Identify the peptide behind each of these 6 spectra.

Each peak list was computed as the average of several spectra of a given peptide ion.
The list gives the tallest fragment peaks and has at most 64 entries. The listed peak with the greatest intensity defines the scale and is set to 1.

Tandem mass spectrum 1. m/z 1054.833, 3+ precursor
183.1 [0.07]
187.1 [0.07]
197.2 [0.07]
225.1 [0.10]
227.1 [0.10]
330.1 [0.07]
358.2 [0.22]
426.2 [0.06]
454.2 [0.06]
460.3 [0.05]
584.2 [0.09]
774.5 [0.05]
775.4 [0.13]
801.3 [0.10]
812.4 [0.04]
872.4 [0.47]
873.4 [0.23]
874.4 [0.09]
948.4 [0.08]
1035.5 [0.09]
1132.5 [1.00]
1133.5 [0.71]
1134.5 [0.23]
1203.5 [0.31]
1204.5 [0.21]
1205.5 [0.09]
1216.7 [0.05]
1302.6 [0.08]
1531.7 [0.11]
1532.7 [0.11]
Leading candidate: ELDILFTAETHN[Deamidated]FPC[Carbamidomethyl]AVAPYPGAETGAGGR
Probability: 90%
Matched intensity: 63%
Cleavages seen: 10 of 29
Fragment matches:
mz,ion
225.1,b2-18
330.1,a3
358.2,b3
454.2,b4-17
584.2,b5
775.4,y9
872.4,y10
873.4,y10 isotope
1035.5,y11
1132.5,y12
1203.5,y13
1204.5,y13 isotope
1216.7,y24^2
1302.6,y14
1532.7,b13

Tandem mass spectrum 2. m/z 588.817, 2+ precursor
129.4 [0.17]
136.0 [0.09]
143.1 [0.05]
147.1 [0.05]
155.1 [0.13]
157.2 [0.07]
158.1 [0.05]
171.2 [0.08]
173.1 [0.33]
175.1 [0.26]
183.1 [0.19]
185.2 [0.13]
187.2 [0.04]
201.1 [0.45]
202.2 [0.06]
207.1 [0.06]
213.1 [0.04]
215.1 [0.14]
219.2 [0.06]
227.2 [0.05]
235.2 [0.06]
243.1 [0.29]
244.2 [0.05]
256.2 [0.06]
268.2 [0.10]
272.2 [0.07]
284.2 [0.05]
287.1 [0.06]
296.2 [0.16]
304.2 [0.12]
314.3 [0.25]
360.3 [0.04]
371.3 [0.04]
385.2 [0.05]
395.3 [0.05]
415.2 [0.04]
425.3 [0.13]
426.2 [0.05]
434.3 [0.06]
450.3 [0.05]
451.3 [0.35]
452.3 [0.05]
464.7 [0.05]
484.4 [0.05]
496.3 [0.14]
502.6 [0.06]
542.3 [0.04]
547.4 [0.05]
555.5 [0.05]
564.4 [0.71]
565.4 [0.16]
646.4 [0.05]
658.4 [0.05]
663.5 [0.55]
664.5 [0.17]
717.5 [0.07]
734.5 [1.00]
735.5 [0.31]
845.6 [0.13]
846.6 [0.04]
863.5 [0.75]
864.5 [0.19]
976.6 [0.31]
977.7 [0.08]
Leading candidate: EALEAVLFER
Probability: 99%
Matched intensity: 75%
Cleavages seen: 8 of 9
Fragment matches:
mz,ion
157.2,y1-18
173.1,a2
175.1,y1
183.1,b2-18
201.1,b2
287.1,y2-17
296.2,b3-18
304.2,y2
314.3,b3
415.2,a4
425.3,b4-18
426.2,b4-18 isotope
434.3,y3-17
451.3,y3
452.3,y3 isotope
496.3,b5-18
547.4,y4-17
564.4,y4
565.4,y4 isotope
646.4,y5-17
663.5,y5
664.5,y5 isotope
717.5,y6-17
734.5,y6
735.5,y6 isotope
845.6,y7-18 or a8
863.5,y7
864.5,y7 isotope
976.6,y8
977.7,y8 isotope

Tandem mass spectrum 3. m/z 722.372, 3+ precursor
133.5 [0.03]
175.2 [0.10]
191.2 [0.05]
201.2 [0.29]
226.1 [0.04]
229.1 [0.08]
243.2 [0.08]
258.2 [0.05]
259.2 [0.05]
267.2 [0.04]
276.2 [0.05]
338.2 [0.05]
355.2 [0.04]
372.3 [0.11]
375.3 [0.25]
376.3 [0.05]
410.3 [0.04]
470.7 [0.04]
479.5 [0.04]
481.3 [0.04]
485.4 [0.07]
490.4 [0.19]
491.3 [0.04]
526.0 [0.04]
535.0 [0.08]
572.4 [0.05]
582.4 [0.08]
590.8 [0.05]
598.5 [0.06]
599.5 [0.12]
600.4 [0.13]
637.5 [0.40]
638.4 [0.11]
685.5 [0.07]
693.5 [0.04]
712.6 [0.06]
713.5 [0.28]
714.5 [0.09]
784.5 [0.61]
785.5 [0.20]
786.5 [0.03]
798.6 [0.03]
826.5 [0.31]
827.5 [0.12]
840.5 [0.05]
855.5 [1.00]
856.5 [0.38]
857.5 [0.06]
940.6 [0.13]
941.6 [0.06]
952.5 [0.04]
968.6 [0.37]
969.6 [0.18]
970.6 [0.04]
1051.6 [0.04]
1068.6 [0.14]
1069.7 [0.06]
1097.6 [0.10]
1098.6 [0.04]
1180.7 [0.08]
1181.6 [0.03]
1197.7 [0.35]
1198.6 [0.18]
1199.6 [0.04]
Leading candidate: DLFSHLINQEIAFFDVTR
Probability: 99%
Matched intensity: 84%
Cleavages seen: 15 of 17
Fragment matches:
mz,ion
175.2,y1
201.2,a2
229.1,b2
258.2,y2-18
276.2,y2
375.3,y3
376.3,b3
490.4,y4
491.3,y4 isotope
535.0,b9^2
572.4,a5
582.4,b5-18
599.5,b10^2
600.4,b5
637.5,y5
638.4,y5 isotope
713.5,b6
714.5,b6 isotope
784.5,y6
785.5,y6 isotope
798.6,a7
826.5,b7
827.5,b7 isotope
855.5,y7
856.5,y7 isotope
940.6,b8
941.6,b8 isotope
968.6,y8
969.6,y8 isotope
1051.6,b9-17
1068.6,b9
1069.7,b9 isotope
1097.6,y9
1098.6,y9 isotope
1180.7,b10-17
1181.6,b10-17 isotope
1197.7,b10
1198.6,b10 isotope

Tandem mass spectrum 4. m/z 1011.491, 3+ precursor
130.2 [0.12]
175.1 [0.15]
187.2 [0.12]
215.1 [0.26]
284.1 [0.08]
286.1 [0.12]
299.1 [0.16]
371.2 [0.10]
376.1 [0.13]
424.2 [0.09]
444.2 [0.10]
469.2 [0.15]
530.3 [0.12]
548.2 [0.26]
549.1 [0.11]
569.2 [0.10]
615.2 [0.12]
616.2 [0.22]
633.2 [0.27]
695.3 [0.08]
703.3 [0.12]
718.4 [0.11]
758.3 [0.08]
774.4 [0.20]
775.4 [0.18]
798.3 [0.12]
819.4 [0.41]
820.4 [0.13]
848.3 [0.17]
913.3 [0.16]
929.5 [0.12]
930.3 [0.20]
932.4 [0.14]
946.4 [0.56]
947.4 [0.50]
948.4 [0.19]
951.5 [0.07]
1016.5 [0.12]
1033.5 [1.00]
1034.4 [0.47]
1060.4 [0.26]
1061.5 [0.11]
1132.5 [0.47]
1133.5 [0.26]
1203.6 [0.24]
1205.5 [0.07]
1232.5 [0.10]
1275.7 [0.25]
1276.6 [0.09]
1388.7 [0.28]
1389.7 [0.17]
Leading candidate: DAM[Oxidation]NNASQVLGDISVLGQAVSGNGGLN[Deamidated]GSAAK
Probability: 90%
Matched intensity: 62%
Cleavages seen: 14 of 31
Fragment matches:
mz,ion
187.2,b2
376.1,y4
530.3,y6-18
548.2,y6
549.1,y6 isotope
615.2,b6-18
616.2,b6-17
633.2,b6
703.3,b7-17
718.4,y8
758.3,y9-17
775.4,y9
848.3,b8
929.5,y11-17 or b9-18
930.3,b9-17
946.4,y11
1016.5,y12-17
1033.5,y12
1034.4,y12 isotope
1060.4,b10
1061.5,b10 isotope
1132.5,y13
1133.5,y13 isotope
1203.6,y14
1232.5,b12
1388.7,y16
1389.7,y16 isotope

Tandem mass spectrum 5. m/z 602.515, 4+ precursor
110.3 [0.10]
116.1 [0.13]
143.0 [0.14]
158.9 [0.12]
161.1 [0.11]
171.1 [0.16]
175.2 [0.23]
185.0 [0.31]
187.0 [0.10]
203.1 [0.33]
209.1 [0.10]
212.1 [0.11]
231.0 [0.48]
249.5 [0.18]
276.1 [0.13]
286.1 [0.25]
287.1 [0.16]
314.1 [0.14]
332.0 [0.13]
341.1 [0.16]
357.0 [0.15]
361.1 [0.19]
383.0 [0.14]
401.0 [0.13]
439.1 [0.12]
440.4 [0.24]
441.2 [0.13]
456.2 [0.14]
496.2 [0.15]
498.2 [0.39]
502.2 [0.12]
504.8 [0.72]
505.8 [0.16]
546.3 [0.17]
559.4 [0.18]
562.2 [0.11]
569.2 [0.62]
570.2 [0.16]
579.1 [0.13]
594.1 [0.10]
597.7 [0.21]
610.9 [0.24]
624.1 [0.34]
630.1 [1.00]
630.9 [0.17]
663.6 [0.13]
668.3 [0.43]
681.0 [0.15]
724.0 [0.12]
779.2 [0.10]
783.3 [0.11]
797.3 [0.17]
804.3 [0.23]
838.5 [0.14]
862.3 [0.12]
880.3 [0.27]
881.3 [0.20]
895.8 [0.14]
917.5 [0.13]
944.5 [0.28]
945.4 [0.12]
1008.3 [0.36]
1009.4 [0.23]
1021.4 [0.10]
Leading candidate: DDTSTPN[Deamidated]GTAHSVDPNEVAHADR
Probability: 99%
Matched intensity: 51%
Cleavages seen: 15 of 22
Fragment matches:
mz,ion
175.2,y1
203.1,a2
231.0,b2
249.5,y4^2
314.1,b3-18
332.0,b3
361.1,y3
401.0,b4-18
456.2,y8^2
498.2,y4
504.8,y9^2
562.2,y10^2
569.2,y5
570.2,y5 isotope
630.1,y18^3
668.3,y6
724.0,y13^2
797.3,y7
838.5,y16^2
895.8,y17^2
944.5,y18^2
1008.3,y9
1009.4,y9 isotope

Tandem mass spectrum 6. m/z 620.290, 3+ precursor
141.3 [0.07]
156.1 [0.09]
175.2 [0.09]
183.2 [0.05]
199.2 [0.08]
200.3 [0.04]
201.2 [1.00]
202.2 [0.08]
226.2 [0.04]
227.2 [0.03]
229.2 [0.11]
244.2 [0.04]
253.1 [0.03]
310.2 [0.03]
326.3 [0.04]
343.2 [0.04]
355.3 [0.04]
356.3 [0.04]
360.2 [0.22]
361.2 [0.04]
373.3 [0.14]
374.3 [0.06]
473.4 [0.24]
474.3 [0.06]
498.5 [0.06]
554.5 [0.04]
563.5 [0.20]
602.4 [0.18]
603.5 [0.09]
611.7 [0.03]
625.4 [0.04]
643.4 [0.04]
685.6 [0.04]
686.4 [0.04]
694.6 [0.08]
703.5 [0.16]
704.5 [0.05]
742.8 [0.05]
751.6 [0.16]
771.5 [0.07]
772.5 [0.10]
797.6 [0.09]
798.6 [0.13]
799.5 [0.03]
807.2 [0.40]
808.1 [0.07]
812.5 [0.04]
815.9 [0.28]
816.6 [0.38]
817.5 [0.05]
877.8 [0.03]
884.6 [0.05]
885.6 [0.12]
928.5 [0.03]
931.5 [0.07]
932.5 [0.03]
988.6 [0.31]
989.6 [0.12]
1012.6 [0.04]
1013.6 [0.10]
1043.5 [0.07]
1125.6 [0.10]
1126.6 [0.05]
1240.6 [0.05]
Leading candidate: DIENFDHGDLTEIGQR
Probability: 99%
Matched intensity: 69%
Cleavages seen: 12 of 15
Fragment matches:
mz,ion
175.2,y1
201.2,a2
229.2,b2
360.2,y3
361.2,y3 isotope
473.4,y4
474.3,y4 isotope
563.5,y10^2
602.4,y5
603.5,y5 isotope
694.6,y12^2
703.5,y6
704.5,y6 isotope
751.6,y13^2
798.6,y7-18
807.2,y14-18^2
815.9,y14^2
816.6,y7
817.5,y7 isotope
928.5,b8
931.5,y8
932.5,y8 isotope
988.6,y9
989.6,y9 isotope
1043.5,b9
1125.6,y10
1126.6,y10 isotope

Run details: The sample was sourced from Zea mays. Fragmented by HCD. Fragment masses are of low resolution, good to about 0.5 m/z.